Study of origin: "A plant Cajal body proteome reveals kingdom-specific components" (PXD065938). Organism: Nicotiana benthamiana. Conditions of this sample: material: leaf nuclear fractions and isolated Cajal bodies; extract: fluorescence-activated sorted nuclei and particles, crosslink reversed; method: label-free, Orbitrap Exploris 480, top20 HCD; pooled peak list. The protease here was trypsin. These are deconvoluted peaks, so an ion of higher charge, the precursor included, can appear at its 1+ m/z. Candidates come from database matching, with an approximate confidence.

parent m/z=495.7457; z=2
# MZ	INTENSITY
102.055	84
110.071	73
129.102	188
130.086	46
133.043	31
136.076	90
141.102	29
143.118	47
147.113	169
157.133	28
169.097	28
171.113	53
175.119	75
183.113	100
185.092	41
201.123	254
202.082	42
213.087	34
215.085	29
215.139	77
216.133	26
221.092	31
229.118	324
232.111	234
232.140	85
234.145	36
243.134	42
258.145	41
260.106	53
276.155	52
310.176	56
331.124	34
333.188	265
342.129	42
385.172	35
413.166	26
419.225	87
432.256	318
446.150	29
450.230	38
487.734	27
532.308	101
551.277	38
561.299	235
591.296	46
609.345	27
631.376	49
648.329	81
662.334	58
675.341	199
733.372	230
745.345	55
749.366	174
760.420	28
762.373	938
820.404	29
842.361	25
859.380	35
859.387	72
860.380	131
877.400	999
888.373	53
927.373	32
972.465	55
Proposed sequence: IDSNEVTGR [very high]
Formula: C39H67N13O17; Precursor mass error: -0.9 ppm; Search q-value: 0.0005; Neutral mass: 989.477 Da; Stretches of unproven order: none
Ion assignments: 102.055 = immonium E, 175.119 = y1+, 201.123 = a2+, 202.082 = int. SN, 229.118 = b2+, 232.140 = y2+, 258.145 = int. VTG, 331.124 = int. SNE, 333.188 = y3+, 413.166 = b4-NH3+, 432.256 = y4+, 446.150 = int. DSNE, 561.299 = y5+, 675.341 = y6+, 745.345 = y7-NH3+, 762.373 = y7+, 859.387 = y8-H2O+, 860.380 = y8-NH3+, 877.400 = y8+